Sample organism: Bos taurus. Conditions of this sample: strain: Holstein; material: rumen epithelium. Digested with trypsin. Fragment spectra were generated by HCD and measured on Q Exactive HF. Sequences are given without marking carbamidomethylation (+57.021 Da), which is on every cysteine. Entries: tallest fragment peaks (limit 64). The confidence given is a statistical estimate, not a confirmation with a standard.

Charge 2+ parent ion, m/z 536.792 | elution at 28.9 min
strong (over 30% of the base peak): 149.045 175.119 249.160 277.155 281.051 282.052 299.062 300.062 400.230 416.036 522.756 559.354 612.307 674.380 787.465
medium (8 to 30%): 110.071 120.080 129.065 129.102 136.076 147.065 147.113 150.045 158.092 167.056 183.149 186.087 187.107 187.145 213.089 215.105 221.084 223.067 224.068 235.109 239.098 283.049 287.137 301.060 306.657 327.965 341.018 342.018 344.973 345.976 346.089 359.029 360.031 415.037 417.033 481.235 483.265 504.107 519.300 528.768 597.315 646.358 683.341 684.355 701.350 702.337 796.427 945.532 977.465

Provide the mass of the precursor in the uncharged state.
1071.569 Da; that is (m/z − 1.00728) times 2.

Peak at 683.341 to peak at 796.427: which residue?
The step is 113.086; leucine or isoleucine (L/I) has residue mass 113.084 and matches it.

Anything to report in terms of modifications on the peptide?
Nope.

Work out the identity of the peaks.
175.119 y1 +R | 400.230 y4 +APG | 612.307 y6 +PD | 306.657 y6^2 | 683.341 y7 +A | 796.427 y8 +L | 277.155 b2 +YL | 158.092 y1-NH3 | 249.160 a2 | 136.076 immonium Y

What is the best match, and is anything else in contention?
1) YLLAPDAPGR | very high, 99%